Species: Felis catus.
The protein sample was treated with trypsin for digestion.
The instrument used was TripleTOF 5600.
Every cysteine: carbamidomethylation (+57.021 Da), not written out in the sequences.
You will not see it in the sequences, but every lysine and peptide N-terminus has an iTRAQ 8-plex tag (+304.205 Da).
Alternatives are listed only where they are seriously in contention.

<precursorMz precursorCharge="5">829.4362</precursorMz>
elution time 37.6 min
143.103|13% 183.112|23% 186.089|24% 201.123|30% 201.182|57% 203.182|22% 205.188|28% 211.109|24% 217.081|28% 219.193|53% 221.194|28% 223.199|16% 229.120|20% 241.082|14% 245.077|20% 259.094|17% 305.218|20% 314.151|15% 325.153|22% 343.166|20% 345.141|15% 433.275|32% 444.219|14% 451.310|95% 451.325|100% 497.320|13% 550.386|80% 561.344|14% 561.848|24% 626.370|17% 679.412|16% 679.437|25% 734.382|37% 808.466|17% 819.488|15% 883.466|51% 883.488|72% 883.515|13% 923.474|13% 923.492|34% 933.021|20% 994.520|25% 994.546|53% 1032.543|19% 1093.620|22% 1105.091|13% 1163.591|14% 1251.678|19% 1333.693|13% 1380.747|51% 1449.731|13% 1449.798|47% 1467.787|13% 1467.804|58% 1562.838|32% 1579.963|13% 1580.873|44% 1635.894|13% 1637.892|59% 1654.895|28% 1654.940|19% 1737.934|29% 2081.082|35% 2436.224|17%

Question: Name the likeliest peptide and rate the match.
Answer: QKQEEESLGQVTDQVEVNAQNSVADEEVK
Certainty: firm, 99%

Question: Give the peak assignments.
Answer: y1 = 451.325; y2 = 550.386; b10++ = 883.488; b9 = 1637.892; y6 = 994.546; b6 = 1380.747; b7-H2O = 1449.798; b8 = 1580.873; b13 = 2081.082; y5 = 923.492; b1 = 433.275; b8-H2O = 1562.838; SL internal = 201.123; ES internal = 217.081; y3 = 679.437; GQ internal = 186.089; VE-H2O internal = 211.109; b4++ = 561.848; SL-H2O internal = 183.112; y7 = 1093.620; VE internal = 229.120; DE internal = 245.077; b11++ = 933.021; DQV internal = 343.166; b13-NH3++ = 1032.543; y4 = 808.466; EE internal = 259.094; b5++ = 626.370; NAQ internal = 314.151; TDQ internal = 345.141; EE-H2O internal = 241.082; y8-NH3 = 1163.591; b3++ = 497.320; b14++ = 1105.091; b7 = 1467.787

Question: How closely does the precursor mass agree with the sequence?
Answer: +1.5 ppm, based on a calculated m/z of 829.4349.